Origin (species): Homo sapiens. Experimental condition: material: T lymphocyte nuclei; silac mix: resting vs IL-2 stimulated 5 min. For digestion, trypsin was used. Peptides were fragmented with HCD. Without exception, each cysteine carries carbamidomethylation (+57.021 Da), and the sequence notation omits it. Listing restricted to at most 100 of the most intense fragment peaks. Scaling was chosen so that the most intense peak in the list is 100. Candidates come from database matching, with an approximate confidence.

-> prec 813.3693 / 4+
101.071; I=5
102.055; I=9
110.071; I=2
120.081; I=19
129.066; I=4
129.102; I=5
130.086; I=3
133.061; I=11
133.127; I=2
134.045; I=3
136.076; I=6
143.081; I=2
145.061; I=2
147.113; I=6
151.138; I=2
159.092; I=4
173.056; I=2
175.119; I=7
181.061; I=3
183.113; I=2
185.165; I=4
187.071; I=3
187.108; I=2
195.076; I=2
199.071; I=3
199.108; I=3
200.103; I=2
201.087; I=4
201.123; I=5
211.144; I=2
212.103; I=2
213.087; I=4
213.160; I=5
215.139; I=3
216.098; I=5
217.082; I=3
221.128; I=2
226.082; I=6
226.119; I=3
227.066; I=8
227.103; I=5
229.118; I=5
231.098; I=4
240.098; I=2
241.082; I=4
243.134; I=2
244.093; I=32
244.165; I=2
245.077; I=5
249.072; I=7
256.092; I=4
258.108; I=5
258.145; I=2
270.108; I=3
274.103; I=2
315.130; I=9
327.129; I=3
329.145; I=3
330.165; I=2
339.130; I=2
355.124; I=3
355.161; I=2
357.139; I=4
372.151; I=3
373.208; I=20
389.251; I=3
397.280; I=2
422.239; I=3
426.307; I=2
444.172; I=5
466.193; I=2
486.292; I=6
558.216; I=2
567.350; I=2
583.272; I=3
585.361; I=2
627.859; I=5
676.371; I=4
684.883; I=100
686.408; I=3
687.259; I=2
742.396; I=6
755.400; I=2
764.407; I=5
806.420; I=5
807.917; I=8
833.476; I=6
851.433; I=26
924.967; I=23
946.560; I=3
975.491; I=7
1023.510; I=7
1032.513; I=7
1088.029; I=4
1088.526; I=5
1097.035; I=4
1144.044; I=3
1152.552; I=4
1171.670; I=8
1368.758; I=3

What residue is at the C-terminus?
Arginine, symbol R.

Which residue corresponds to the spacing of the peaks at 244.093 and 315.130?
The gap comes to 71.037. The residue that fits is alanine (A), residue mass 71.037.

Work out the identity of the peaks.
ion	m/z
immonium Q	101.07
immonium E	102.06
immonium F	120.08
internal GA	129.07
internal DG-CO	145.06
internal DG	173.06
y1	175.12
internal QA	200.10
internal AE	201.09
internal VE-CO	201.12
internal DP	213.09
internal TI	215.14
a2	216.10
internal ED-CO	217.08
b2-H2O	226.08
internal PQ	226.12
b2-NH3	227.07
internal VE	229.12
internal ET	231.10
internal QE-H2O	240.10
internal LE	243.13
b2	244.09
internal ED	245.08
internal QE	258.11
b3	315.13
internal QAE	329.15
internal VET	330.17
internal QEN	372.15
y3	389.25
b4	444.17
b5	558.22
y11-NH3^2+	676.37
y11^2+	684.88
b6	687.26
y12^2+	742.40
y13^2+	807.92
y14^2+	851.43
y15^2+	924.97
y16^2+	975.49
y17-H2O^2+	1023.51
y17^2+	1032.51
y18-H2O^2+	1088.03
y18-NH3^2+	1088.53
y18^2+	1097.04
y19-NH3^2+	1152.55
y11	1368.76

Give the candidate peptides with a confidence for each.
DQAENEDGAQENTFSMDPQLERQVETIR
Reliability: 99%